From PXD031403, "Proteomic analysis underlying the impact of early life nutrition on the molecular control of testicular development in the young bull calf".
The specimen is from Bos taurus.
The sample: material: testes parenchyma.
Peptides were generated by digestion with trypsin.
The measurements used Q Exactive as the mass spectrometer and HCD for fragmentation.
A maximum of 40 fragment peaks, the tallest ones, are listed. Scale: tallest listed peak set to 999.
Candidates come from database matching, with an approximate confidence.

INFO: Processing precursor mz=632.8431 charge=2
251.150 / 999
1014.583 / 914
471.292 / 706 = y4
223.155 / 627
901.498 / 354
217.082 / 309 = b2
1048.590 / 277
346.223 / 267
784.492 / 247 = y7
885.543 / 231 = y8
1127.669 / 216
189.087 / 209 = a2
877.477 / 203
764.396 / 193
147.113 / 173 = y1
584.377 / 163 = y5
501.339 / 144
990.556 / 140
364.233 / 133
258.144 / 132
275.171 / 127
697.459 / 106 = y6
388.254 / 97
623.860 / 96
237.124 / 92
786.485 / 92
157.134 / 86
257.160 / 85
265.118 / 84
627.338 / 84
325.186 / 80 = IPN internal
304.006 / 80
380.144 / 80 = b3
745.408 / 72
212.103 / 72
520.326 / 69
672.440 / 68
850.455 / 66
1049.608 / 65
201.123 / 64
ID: SEYTSLIPNLK, very high, 99%
Precursor mass error: +0.5 ppm; Explained intensity: 28%; Backbone bonds with an ion: 7 of 10; Source protein: Low-density lipoprotein receptor (LDLR, P01131); Protein positions: 419-429; Species: Bos taurus; Neutral mass: 1263.672 Da; Residues whose order the peaks leave open: S1-E2, P8-L10
Probably mixed in: HLLGVEDLLQK, charge 2, m/z 632.87; its peaks: b2 251.150, y2 275.171, b3 364.233, y3 388.254, y4 501.339, b5 520.326, y6 745.408, b7 764.396, b8 877.477, y8 901.498, b9 990.556, y9 1014.583, y10 1127.669